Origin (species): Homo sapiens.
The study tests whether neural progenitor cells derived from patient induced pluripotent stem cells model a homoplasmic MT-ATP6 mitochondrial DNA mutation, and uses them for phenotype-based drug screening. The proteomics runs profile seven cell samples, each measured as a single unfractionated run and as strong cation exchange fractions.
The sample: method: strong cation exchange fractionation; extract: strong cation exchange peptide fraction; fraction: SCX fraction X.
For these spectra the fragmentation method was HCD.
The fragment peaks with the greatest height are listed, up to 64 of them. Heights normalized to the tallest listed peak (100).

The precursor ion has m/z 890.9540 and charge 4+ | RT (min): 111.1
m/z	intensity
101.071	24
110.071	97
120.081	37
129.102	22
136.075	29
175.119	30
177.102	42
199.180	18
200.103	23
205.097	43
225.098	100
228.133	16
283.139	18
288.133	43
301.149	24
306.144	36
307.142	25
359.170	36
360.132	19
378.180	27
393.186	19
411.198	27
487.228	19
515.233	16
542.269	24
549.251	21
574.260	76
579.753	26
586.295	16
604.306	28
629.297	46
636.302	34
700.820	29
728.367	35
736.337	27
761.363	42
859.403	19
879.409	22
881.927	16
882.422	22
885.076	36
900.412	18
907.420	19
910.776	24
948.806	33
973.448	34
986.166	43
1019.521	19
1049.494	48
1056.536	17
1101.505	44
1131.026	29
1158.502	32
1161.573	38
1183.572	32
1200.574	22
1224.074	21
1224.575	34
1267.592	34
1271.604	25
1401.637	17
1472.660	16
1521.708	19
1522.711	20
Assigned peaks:
ion	m/z
y2 +C[Carbamidomethyl]K	307.142
y3 +A	378.180
y9^2	549.251
y13^2	761.363
y22^2	1183.572
y25^3 +LNH	910.776
y27^3 +II	986.166
b2 +GF	205.097
b3 +T	306.144
b6 +AQV	604.306
y1-H2O	129.102
b3-H2O	288.133
b4-H2O	359.170
b5-H2O	487.228
b6-H2O	586.295
a2	177.102
int(PGQ)	283.139
int(TAQ)	301.149
imm Q	101.071
imm H	110.071
imm F	120.081
imm Y	136.075
Likeliest peptide: GFTAQVIILNHPGQISAGYAPVLDC[Carbamidomethyl]HTAHIAC[Carbamidomethyl]K via the M+1 peak - 90%
Modified residues: carbamidomethylation on C25 and carbamidomethylation on C32; Chemical formula: C158H247N45O45S2; Intensity explained: 37%; Backbone bonds with an ion: 9 of 32; Protein match: Elongation factor 1-alpha 1 (EEF1A1, P68104); Location: 339-371; Taxon: Homo sapiens; Residues the ladder does not order: G1-F2, A4-V6, L9-H11, P12-A20, P21-D24, C25-I30, C32-K33